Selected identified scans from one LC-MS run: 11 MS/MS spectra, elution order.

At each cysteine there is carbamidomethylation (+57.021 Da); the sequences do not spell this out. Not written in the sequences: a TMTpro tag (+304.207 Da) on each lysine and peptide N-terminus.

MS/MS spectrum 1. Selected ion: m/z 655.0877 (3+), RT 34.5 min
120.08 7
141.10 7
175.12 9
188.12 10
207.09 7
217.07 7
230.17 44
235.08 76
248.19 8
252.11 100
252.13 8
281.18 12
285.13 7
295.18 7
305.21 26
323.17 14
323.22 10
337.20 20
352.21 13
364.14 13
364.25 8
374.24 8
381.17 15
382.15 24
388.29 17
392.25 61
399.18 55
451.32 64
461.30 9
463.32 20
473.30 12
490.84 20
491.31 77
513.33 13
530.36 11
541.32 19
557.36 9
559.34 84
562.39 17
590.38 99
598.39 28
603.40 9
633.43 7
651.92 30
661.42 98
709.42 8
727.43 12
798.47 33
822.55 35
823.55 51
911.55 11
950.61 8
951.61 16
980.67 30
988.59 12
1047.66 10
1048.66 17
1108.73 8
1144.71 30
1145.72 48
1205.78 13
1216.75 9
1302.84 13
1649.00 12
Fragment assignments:
451.32 y1 +K
980.67 y3 +PK
490.84 y3²⁺
1108.73 y5 +GA
1205.78 y6 +P
603.40 y6²⁺
1302.84 y7 +P
651.92 y7²⁺
392.25 b1 +S
491.31 b2 +V
590.38 b3 +V
661.42 b4 +A
473.30 b2-H2O
364.25 a1
463.32 a2
562.39 a3
633.43 a4
252.13 int PPG
323.17 int APPG
305.21 cleaved tag
ID: SVVAPPGAPKK
ID confidence: 0.99

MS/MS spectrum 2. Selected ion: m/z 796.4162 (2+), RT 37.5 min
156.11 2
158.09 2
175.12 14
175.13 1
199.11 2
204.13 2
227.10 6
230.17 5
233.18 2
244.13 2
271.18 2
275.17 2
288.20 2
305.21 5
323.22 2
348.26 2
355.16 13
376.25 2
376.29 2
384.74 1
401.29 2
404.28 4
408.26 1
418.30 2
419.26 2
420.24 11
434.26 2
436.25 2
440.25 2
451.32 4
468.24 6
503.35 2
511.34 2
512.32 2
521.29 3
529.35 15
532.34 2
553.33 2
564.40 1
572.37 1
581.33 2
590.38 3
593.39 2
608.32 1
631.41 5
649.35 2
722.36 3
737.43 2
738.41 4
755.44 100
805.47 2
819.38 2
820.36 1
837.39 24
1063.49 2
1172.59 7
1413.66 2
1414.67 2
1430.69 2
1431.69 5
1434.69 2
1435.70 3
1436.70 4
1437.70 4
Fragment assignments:
175.12 y1 +R
288.20 y2 +L
401.29 y3 +L
529.35 y4 +Q
755.44 y6 +PE
1172.59 y10
420.24 b1 +D
521.29 b2 +T
608.32 b3 +S
722.36 b4 +N
837.39 b5 +D
1063.49 b7 +PE
158.09 y1-NH3
271.18 y2-NH3
511.34 y4-H2O
512.32 y4-NH3
737.43 y6-H2O
738.41 y6-NH3
819.38 b5-H2O
820.36 b5-NH3
199.11 int PE-CO
227.10 int PE
355.16 int PEQ
468.24 int PEQL
581.33 int PEQLL
305.21 cleaved tag
ID: DTSNDPEQLLR
ID confidence: 0.99

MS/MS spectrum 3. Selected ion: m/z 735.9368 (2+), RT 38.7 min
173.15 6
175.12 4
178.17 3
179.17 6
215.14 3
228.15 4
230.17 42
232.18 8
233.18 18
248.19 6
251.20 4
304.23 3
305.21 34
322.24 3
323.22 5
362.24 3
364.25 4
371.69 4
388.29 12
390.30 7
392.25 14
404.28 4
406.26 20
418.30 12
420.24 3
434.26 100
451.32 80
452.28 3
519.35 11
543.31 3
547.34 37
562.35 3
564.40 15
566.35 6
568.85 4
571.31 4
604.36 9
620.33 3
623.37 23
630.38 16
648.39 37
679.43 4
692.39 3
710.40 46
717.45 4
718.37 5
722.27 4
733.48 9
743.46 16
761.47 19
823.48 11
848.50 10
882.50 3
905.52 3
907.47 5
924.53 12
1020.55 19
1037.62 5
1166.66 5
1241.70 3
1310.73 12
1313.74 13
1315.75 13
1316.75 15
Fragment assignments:
451.32 y1 +K
566.35 y2 +D
623.37 y3 +G
710.40 y4 +S
823.48 y5 +I
924.53 y6 +T
1037.62 y7 +I
434.26 b1 +E
547.34 b2 +I
648.39 b3 +T
761.47 b4 +I
848.50 b5 +S
905.52 b6 +G
1020.55 b7 +D
692.39 y4-H2O
630.38 b3-H2O
743.46 b4-H2O
406.26 a1
519.35 a2
733.48 a4
215.14 int IT
305.21 cleaved tag
ID: EITISGDK
ID confidence: 0.99

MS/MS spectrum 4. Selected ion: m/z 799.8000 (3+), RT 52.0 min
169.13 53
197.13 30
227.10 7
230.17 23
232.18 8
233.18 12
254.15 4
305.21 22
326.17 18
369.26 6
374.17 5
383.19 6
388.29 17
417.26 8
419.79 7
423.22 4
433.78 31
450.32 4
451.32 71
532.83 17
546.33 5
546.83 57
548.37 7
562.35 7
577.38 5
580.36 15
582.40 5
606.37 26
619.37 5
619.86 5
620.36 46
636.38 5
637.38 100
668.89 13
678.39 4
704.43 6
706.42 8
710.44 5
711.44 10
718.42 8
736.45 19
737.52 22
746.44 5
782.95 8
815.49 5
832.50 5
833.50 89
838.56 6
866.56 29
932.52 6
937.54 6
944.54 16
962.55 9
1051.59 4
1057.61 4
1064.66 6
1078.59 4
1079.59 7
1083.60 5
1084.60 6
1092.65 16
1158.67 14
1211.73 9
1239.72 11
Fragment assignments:
451.32 y1 +K
580.36 y2 +E
637.38 y3 +G
736.45 y4 +V
833.50 y5 +P
417.26 y5²⁺
962.55 y6 +E
1158.67 y8 +PV
737.52 b1 +K
369.26 b1²⁺
866.56 b2 +E
433.78 b2²⁺
1092.65 b4 +PE
546.83 b4²⁺
1239.72 b5 +F
620.36 b5²⁺
668.89 b6²⁺ +P
718.42 b7²⁺ +V
782.95 b8²⁺ +E
562.35 y2-H2O
619.37 y3-H2O
815.49 y5-H2O
944.54 y6-H2O
838.56 a2
1064.66 a4
1211.73 a5
169.13 int PV-CO
197.13 int PV
227.10 int EP
254.15 int PVG
326.17 int PVE
374.17 int PEF
383.19 int EPVG
423.22 int PVEP
305.21 cleaved tag
ID: KEPEFPVEPVGEK
ID confidence: 0.99

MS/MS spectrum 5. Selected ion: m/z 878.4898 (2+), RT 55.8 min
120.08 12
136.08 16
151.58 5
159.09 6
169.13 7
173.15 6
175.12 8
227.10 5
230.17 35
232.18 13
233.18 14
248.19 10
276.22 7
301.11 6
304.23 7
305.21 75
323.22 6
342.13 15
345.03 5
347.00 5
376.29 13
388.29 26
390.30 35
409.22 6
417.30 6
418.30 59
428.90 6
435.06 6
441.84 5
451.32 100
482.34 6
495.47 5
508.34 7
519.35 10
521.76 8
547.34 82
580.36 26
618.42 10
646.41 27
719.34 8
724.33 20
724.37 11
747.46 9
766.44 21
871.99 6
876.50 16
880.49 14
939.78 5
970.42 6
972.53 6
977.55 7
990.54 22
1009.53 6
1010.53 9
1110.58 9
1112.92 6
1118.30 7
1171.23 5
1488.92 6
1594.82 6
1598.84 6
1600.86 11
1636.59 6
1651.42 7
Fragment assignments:
451.32 y1 +K
580.36 y2 +E
766.44 y3 +W
880.49 y4 +N
1009.53 y5 +E
1110.58 y6 +T
418.30 b1 +L
547.34 b2 +E
646.41 b3 +V
747.46 b4 +T
876.50 b5 +E
990.54 b6 +N
972.53 b6-H2O
390.30 a1
519.35 a2
618.42 a3
159.09 imm(W)
305.21 cleaved tag
ID: LEVTENWEK
ID confidence: 0.99

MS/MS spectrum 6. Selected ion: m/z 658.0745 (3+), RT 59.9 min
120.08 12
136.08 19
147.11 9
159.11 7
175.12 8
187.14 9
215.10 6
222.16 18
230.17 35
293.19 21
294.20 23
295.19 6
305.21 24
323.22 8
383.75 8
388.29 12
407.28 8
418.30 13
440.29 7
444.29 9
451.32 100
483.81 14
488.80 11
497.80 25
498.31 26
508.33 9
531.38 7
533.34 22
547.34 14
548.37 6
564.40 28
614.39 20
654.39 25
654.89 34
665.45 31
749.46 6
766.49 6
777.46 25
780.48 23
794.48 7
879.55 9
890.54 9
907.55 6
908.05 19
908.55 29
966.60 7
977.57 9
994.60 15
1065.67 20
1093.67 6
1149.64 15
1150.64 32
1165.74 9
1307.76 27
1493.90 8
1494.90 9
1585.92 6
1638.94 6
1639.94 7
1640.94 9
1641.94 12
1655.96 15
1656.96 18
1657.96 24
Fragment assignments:
451.32 y1 +K
564.40 y2 +L
665.45 y3 +T
780.48 y4 +D
879.55 y5 +V
794.48 b4
994.60 b6 +IS
497.80 b6²⁺
1093.67 b7 +V
547.34 b7²⁺
1307.76 b9 +VD
654.39 b9²⁺
1493.90 y11-H2O
614.39 b3-NH3
777.46 b4-NH3
890.54 b5-NH3
977.57 b6-NH3
488.80 b6-H2O²⁺
766.49 a4
966.60 a6
1065.67 a7
215.10 int VD
136.08 imm(Y)
305.21 cleaved tag
498.31 b6²⁺+i
654.89 b9²⁺+i
1494.90 y11-H2O+i
ID: RLGYISVVDTLK
ID confidence: 0.99

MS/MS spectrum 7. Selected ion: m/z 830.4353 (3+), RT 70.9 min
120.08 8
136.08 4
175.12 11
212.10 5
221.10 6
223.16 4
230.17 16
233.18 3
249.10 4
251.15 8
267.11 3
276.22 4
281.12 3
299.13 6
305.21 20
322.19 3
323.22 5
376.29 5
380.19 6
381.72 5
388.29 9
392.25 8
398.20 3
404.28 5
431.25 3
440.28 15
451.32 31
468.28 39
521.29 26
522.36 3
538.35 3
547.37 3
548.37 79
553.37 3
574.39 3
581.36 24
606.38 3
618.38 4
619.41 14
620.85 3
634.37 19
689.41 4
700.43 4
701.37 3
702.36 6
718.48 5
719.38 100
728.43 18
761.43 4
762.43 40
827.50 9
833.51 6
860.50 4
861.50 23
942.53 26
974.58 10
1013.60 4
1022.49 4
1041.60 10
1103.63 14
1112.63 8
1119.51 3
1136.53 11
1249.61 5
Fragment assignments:
175.12 y1 +R
322.19 y2 +F
719.38 y6
1022.49 y9 +STD
1136.53 y10 +N
1249.61 y11 +L
392.25 b1 +S
521.29 b2 +E
634.37 b3 +I
762.43 b4 +Q
861.50 b5 +V
974.58 b6 +L
1103.63 b7 +E
620.85 b8²⁺ +H
701.37 y6-H2O
702.36 y6-NH3
1119.51 y10-NH3
606.38 a3
833.51 a5
281.12 int PNS-H2O
299.13 int PNS
380.19 int LEH
398.20 int PNSV
120.08 imm(F)
305.21 cleaved tag
ID: SEIQVLEHLNSTDPNSVFR
ID confidence: 0.99

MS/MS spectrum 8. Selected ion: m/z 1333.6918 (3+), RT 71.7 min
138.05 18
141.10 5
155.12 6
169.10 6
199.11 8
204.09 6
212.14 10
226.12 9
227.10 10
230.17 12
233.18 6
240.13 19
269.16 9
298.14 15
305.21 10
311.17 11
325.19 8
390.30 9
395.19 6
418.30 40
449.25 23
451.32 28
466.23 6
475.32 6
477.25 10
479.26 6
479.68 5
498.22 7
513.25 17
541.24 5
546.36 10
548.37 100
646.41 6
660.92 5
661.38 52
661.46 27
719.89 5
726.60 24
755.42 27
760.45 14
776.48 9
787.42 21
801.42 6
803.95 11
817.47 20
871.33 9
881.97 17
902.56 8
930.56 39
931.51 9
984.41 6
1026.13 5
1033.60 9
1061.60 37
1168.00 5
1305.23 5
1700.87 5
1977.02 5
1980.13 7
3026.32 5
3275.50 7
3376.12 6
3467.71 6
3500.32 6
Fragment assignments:
451.32 y1 +K
548.37 y2 +P
661.46 y3 +L
776.48 y4 +D
418.30 b1 +I
546.36 b2 +Q
661.38 b3 +D
760.45 b4 +V
817.47 b5 +G
930.56 b6 +L
1061.60 b7 +M
390.30 a1
902.56 a6
1033.60 a7
141.10 int PA-CO
169.10 int PA
199.11 int PE-CO
226.12 int PGA
227.10 int PE
240.13 int PAA
298.14 int APE
311.17 int PAAA
325.19 int VPGA
395.19 int PAPE
466.23 int PAPEA
479.26 int PAAAPA
498.22 int PEAAE
305.21 cleaved tag
ID: IQDVGLMPM[Oxidation]GGM[Oxidation]VPGAVPAAAPAPEAAEEEDLPK
ID confidence: 0.90

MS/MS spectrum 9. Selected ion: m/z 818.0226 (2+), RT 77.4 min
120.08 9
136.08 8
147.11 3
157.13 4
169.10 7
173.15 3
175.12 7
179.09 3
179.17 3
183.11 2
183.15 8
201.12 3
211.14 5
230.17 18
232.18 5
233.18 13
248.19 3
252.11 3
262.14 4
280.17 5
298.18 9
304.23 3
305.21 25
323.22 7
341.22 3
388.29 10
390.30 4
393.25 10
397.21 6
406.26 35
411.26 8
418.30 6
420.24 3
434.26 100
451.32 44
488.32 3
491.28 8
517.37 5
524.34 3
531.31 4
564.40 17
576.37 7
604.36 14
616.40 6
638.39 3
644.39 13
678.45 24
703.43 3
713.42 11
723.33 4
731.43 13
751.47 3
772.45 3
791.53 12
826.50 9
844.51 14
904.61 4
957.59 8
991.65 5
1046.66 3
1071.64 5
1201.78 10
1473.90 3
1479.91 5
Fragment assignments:
451.32 y1 +K
564.40 y2 +L
678.45 y3 +N
791.53 y4 +I
904.61 y5 +L
991.65 y6 +S
1201.78 y8 +PL
434.26 b1 +E
531.31 b2 +P
644.39 b3 +L
731.43 b4 +S
844.51 b5 +L
957.59 b6 +I
1071.64 b7 +N
713.42 b4-H2O
826.50 b5-H2O
406.26 a1
616.40 a3
703.43 a4
183.11 int LS-H2O
183.15 int PL-CO
201.12 int LS
211.14 int PL
280.17 int PLS-H2O
298.18 int PLS
341.22 int LIN
411.26 int PLSL
524.34 int PLSLI
638.39 int PLSLIN
305.21 cleaved tag
ID: EPLSLINLK
ID confidence: 0.99

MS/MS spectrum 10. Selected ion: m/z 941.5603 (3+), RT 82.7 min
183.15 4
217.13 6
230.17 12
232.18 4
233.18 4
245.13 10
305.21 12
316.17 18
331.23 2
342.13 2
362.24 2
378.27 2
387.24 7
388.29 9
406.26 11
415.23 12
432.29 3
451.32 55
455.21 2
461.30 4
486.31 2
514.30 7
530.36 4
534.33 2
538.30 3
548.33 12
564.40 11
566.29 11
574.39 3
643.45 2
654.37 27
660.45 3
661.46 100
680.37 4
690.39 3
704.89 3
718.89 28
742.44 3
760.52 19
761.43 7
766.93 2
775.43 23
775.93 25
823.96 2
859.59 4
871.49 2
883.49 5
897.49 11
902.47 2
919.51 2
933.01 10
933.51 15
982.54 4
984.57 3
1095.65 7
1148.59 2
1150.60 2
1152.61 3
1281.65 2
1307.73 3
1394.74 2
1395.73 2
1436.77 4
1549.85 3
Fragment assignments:
451.32 y1 +K
564.40 y2 +L
661.46 y3 +P
331.23 y3²⁺
760.52 y4 +V
859.59 y5 +V
406.26 b1 +T
566.29 b2 +C
1095.65 b4 +PK
548.33 b4²⁺
1307.73 b6 +PD
654.37 b6²⁺
1436.77 b7 +E
718.89 b7²⁺
1549.85 b8 +L
775.43 b8²⁺
823.96 b9²⁺ +P
897.49 b10²⁺ +F
933.01 b11²⁺ +A
982.54 b12²⁺ +V
643.45 y3-H2O
378.27 a1
538.30 a2
217.13 int PF-CO
245.13 int PF
316.17 int PFA
342.13 int PDE
415.23 int PFAV
455.21 int PDEL
514.30 int PFAVV
530.36 int PK
690.39 int CPK
742.44 int PKPD
871.49 int PKPDE
984.57 int PKPDEL
305.21 cleaved tag
775.93 b8²⁺+i
933.51 b11²⁺+i
ID: TCPKPDELPFAVVVPLK
ID confidence: 0.99

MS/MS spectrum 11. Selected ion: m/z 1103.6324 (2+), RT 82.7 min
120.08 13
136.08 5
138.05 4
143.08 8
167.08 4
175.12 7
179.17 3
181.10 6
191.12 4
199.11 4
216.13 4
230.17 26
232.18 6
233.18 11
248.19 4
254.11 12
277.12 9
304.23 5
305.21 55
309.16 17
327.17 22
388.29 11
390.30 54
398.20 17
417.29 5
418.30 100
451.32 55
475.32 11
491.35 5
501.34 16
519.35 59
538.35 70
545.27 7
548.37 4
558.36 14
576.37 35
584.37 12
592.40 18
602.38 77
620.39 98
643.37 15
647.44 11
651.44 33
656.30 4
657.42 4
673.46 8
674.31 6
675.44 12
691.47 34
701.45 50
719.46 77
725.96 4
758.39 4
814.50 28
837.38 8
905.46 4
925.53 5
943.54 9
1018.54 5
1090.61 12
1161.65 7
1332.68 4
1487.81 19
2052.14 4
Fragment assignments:
451.32 y1 +K
538.35 y2 +S
651.44 y3 +L
814.50 y4 +Y
943.54 y5 +E
1090.61 y6 +F
1161.65 y7 +A
1487.81 y10 +PTQ
418.30 b1 +L
519.35 b2 +T
620.39 b3 +T
719.46 b4 +V
925.53 y5-H2O
501.34 b2-H2O
602.38 b3-H2O
701.45 b4-H2O
390.30 a1
491.35 a2
592.40 a3
691.47 a4
181.10 int PT-H2O
199.11 int PT
277.12 int FE
309.16 int PTQ-H2O
327.17 int PTQ
398.20 int PTQA
545.27 int PTQAF
674.31 int PTQAFE
120.08 imm(F)
136.08 imm(Y)
305.21 cleaved tag
ID: LTTVPTQAFEYLSK
ID confidence: 0.99

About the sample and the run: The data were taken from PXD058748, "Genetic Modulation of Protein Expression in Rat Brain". Organism: Rattus norvegicus. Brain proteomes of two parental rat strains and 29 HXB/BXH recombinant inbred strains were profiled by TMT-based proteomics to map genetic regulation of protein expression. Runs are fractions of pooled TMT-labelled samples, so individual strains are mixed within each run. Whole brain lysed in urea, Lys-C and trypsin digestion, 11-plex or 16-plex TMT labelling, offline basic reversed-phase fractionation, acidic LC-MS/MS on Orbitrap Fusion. Digestion protease: trypsin. Setup: Orbitrap Fusion, HCD.